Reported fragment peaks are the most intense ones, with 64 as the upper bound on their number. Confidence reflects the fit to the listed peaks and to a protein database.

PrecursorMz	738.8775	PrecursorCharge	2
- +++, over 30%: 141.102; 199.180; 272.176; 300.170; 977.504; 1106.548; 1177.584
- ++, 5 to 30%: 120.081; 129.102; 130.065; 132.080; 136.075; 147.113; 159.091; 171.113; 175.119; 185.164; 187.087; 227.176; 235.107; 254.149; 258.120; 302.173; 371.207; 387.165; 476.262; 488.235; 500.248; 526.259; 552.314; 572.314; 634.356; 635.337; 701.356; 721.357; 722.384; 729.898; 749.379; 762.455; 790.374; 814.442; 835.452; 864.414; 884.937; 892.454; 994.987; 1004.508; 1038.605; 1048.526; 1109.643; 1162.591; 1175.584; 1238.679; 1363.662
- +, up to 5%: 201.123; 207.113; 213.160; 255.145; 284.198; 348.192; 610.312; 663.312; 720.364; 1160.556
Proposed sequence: IWAEYLENRPSV
Assignment confidence: 0.99
Modifications: none; Theoretical neutral mass: 1475.7409 Da; Explained intensity: 48%; Cleavages seen: 8 of 11; Protein: C_GCAxxG_C_C family protein (DW712_20685, A0A3E4IL39); Organism: Bacteroides intestinalis; Order not fixed by the main ion series: N8-R9, P10-V12
Fragment annotation:
immonium Y: 136.075
immonium W: 159.091
a2: 272.176
b2: 300.170
y3: 302.173
b3: 371.207
int. WAE: 387.165
b4: 500.248
y5: 572.314
b5: 663.312
y6: 701.356
y7: 814.442
y8: 977.504
y9: 1106.548
y10-NH3: 1160.556
b9: 1175.584
y10: 1177.584
y11: 1363.662

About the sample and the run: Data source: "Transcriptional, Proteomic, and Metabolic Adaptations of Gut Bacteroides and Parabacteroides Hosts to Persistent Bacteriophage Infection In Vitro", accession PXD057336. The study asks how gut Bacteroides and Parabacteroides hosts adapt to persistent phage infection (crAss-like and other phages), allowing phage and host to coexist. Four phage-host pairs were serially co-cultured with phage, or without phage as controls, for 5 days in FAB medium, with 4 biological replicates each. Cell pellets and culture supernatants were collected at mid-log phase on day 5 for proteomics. The proteins were cleaved with trypsin. MS2 spectra: HCD, acquired on Orbitrap Exploris 480.